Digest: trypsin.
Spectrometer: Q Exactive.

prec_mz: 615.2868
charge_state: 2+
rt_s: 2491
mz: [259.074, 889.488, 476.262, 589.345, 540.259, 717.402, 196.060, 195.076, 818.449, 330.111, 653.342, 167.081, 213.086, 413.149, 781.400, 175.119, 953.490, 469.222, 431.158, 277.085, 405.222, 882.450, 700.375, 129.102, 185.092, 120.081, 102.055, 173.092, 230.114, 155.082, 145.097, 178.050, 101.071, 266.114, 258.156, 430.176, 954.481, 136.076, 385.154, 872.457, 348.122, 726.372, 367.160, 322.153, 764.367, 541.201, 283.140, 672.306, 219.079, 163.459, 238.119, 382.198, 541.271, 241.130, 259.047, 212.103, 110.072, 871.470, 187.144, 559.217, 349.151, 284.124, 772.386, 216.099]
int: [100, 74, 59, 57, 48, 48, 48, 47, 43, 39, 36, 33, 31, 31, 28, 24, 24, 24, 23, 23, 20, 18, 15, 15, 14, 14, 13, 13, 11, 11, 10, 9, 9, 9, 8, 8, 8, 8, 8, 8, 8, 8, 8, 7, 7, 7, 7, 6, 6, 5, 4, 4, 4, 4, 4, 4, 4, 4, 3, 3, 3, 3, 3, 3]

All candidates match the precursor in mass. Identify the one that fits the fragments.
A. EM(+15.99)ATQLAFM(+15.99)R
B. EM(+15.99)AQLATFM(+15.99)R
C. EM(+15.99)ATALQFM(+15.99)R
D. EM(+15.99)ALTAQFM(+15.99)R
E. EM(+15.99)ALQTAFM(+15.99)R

Selected: A, EM(+15.99)ATQLAFM(+15.99)R.

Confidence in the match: confident
Explained peaks:
- imm Q, 101.071
- a1, 102.055
- imm F, 120.081
- y1, 175.119
- b2-CH4SO, 213.086
- y2-CH4SO, 258.156
- b2-H2O, 259.074
- b2, 277.085
- b3-CH4SO, 284.124
- y2, 322.153
- b3-H2O, 330.111
- b3, 348.122
- y3-CH4SO, 405.222
- b4-H2O, 431.158
- y3, 469.222
- y4-CH4SO, 476.262
- y4, 540.259
- b5-H2O, 559.217
- y5-CH4SO, 589.345
- y5, 653.342
- b6-H2O, 672.306
- y6-CH4SO, 717.402
- y6-NH3, 764.367
- y6, 781.400
- y7-CH4SO, 818.449
- y7, 882.450
- y8-CH4SO, 889.488
- y8, 953.490